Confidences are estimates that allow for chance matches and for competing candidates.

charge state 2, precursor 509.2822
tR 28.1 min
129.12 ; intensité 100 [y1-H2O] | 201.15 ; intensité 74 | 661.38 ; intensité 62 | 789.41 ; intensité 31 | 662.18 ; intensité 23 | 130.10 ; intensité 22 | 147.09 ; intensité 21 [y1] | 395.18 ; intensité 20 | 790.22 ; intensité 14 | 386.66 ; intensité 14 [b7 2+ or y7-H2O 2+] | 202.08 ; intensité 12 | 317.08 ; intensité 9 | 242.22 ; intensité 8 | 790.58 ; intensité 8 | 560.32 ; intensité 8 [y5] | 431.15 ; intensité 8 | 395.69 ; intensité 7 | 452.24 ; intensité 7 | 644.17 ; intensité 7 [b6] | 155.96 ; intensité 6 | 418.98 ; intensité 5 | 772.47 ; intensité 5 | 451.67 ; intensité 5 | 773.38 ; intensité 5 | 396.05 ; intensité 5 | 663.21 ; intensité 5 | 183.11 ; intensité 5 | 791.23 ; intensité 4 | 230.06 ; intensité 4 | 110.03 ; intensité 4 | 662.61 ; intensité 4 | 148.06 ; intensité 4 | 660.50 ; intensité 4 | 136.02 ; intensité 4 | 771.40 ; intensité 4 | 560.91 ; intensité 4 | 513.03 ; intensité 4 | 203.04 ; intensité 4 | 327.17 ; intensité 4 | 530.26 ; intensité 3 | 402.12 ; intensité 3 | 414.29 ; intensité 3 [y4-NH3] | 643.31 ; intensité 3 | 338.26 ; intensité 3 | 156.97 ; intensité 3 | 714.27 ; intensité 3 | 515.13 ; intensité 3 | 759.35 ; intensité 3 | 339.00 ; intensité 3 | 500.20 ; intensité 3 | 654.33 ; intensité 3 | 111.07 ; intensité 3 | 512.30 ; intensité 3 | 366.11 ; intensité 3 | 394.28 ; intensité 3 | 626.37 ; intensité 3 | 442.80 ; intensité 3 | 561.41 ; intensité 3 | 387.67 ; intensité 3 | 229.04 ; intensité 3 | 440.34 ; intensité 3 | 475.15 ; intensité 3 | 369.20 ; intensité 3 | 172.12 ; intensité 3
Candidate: KVDDQ[+0.9840]GKVK
Reliability: 0.95
Modifications: deamidation on Q5 | Formula: C43H76N12O16 | Error: -0.4 ppm | Bond coverage: 3 of 8 | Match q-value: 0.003 | Protein match: Bisphosphoglycerate mutase (Bpgm, P15327) | Location: 247-255 | Taxon: Mus musculus

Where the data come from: The sample was sourced from Mus musculus. The protease here was trypsin. The fragment scans are low resolution (about ±0.5 m/z).